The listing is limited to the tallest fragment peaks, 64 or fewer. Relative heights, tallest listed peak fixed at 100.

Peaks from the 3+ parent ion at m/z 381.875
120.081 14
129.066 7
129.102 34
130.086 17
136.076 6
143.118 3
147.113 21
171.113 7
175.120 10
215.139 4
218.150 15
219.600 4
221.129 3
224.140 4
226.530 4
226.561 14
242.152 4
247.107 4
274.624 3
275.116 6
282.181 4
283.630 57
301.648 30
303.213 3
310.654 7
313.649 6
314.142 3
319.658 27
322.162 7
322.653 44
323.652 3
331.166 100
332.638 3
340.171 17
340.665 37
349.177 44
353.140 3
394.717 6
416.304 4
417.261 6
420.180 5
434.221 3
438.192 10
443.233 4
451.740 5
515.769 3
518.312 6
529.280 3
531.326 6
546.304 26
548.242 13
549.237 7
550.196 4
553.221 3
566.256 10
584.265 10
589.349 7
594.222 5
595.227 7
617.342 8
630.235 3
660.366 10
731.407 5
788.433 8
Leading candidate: LGANGAEDIKR
Chance of being right: 90%
Formula: C47H82N16O17
Calculated mass: 1142.6044 Da
Share of listed intensity explained: 10%
Backbone bonds with an ion: 10 of 10
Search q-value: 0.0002
Residues whose order the peaks leave open: none
Identified fragments:
y1 +R: 175.120
y2 +K: 303.213
y3 +I: 416.304
y4 +D: 531.326
y5 +E: 660.366
y6 +A: 731.407
y7 +G: 788.433
y7(2+): 394.717
y8(2+) +N: 451.740
y10(2+) +GA: 515.769
b2 +LG: 171.113
b3 +A: 242.152
b3-H2O: 224.140
a2: 143.118

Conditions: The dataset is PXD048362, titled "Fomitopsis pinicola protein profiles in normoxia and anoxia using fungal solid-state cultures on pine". The sample analysed here came from Fomitopsis pinicola. The sample was digested using trypsin. The measurements were made on Orbitrap Exploris 480.